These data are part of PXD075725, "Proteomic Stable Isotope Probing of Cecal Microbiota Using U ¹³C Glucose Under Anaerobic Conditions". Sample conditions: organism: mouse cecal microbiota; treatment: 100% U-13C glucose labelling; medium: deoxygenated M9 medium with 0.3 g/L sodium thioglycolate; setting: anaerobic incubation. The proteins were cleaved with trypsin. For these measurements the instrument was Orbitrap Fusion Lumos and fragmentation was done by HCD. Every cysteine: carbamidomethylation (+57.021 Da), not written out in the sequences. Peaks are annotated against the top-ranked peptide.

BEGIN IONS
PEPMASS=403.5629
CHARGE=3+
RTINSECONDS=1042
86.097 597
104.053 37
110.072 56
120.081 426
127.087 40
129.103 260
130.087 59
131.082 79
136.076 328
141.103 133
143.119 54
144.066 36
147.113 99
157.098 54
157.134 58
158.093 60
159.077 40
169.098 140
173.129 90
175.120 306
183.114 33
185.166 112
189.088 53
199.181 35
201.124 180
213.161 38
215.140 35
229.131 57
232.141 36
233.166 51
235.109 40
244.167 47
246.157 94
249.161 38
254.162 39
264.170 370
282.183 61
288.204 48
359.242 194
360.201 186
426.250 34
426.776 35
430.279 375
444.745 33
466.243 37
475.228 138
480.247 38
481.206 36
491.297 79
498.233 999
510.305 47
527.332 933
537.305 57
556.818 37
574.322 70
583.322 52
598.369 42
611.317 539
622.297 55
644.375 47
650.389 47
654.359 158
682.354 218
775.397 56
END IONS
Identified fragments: 86.10 [immonium L/I]; 141.10 [int AP-CO]; 158.09 [y1-NH3]; 169.10 [int AP]; 175.12 [y1]; 229.13 [y2-NH3]; 246.16 [y2]; 254.16 [b2]; 264.17 [y5^2+]; 282.18 [int IAP]; 359.24 [y3]; 430.28 [y4]; 481.21 [b4-NH3]; 498.23 [b4]; 510.31 [y5-NH3]; 527.33 [y5]; 583.32 [a5]; 598.37 [y6]; 611.32 [b5]; 654.36 [a6]; 682.35 [b6]
Ranking:
* RPEDIAPAIAR | 99%
Mods: none
Molecular formula: C52H89N17O16
Explained intensity: 61%
Bond coverage: 8 of 10
Measured neutral mass: 1207.667 Da
Residues the ladder does not order: R1-P2, E3-D4